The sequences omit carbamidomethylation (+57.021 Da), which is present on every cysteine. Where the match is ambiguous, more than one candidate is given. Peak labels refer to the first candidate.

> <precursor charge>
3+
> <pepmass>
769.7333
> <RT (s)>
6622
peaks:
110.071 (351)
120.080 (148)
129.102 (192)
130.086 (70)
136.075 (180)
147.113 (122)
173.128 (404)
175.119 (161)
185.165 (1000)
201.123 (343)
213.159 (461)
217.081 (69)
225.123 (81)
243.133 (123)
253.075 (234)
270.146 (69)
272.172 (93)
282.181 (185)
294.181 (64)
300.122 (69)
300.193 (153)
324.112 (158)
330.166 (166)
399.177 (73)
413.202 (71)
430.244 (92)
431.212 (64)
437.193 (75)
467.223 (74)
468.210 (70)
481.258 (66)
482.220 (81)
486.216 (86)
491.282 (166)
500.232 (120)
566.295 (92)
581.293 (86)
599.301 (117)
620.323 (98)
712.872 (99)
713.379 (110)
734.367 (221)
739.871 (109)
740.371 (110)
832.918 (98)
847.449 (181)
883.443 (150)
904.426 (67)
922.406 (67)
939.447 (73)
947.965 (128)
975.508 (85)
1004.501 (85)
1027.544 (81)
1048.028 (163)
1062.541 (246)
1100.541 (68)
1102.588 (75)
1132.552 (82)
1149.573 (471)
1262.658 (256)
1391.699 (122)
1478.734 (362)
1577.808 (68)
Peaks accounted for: 147.113: y1 +K, 491.282: y4 +SKE, 620.323: y5 +E, 734.367: y6 +N, 847.449: y7 +L, 975.508: y8 +Q, 1062.541: y9 +S, 1149.573: y10 +S, 1262.658: y11 +L, 1391.699: y12 +E, 1478.734: y13 +S, 739.871: y13^2+, 1577.808: y14 +V, 832.918: y15^2+ +S, 883.443: y16^2+ +T, 947.965: y17^2+ +E, 1004.501: y18^2+ +L, 1048.028: y19^2+ +S, 213.159: b2 +VL, 300.193: b3 +S, 129.102: y1-18, 130.086: y1-17, 1132.552: y10-17, 939.447: y17-17^2+, 282.181: b3-18, 185.165: a2, 173.128: int. LS-28, 201.123: int. LS, 217.081: int. SE, 225.123: int. LE-18, 243.133: int. LE, 330.166: int. SLE, 431.212: int. SLET, 740.371: y13^2+ isotope
Peptide: VLSLETSVSELSSQLNESKEK
How sure: very high
Mods: none; Molecular formula: C97H167N25O39; Precursor error: -3.1 ppm; Intensity explained: 68%; Bonds covered: 17 of 20; Source protein: Early endosome antigen 1 (Eea1, Q8BL66); Location: 616-636; Protein's organism: Mus musculus; Measured neutral mass: 2306.178 Da; Stretches of unproven order: V1-L2, S18-E20

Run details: Organism: Mus musculus. Digestion enzyme: trypsin. Run on Orbitrap Exploris 480, fragmented with HCD.